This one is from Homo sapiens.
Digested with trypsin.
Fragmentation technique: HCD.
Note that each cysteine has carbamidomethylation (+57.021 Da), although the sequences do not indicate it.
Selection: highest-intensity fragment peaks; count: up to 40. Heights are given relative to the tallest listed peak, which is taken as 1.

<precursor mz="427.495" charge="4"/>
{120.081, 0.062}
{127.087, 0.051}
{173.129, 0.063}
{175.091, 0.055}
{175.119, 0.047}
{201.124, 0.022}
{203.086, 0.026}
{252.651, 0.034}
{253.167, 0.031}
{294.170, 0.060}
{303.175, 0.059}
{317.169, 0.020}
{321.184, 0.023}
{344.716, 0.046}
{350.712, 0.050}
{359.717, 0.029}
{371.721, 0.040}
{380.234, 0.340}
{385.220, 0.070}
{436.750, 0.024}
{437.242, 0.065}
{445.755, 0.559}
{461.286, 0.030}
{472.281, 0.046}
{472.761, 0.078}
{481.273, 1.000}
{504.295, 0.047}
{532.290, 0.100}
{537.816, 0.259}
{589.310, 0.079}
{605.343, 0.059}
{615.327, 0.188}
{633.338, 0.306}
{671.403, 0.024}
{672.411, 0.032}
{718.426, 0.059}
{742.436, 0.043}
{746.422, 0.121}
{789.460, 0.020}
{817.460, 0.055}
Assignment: LRDFTLAMAARKASR (confident)
Theoretical neutral mass: 1705.9410 Da
Backbone bonds with an ion: 9 of 14
Taxon: Homo sapiens
Peak annotations: 120.081 [F immonium], 127.087 [b2-NH3²⁺], 175.091 [int AM-CO], 175.119 [y1], 203.086 [int AM], 253.167 [b2-NH3], 317.169 [b5²⁺], 321.184 [y9³⁺], 344.716 [y6²⁺], 371.721 [y7-NH3²⁺], 380.234 [y7²⁺], 385.220 [b3], 436.750 [y8-H2O²⁺], 437.242 [y8-NH3²⁺], 445.755 [y8²⁺], 461.286 [y4], 472.761 [y9-NH3²⁺], 481.273 [y9²⁺], 504.295 [a4], 532.290 [b4], 537.816 [y10²⁺], 605.343 [a5], 615.327 [b5-H2O], 633.338 [b5], 671.403 [y6-NH3], 718.426 [a6], 742.436 [y7-NH3], 746.422 [b6], 789.460 [a7], 817.460 [b7]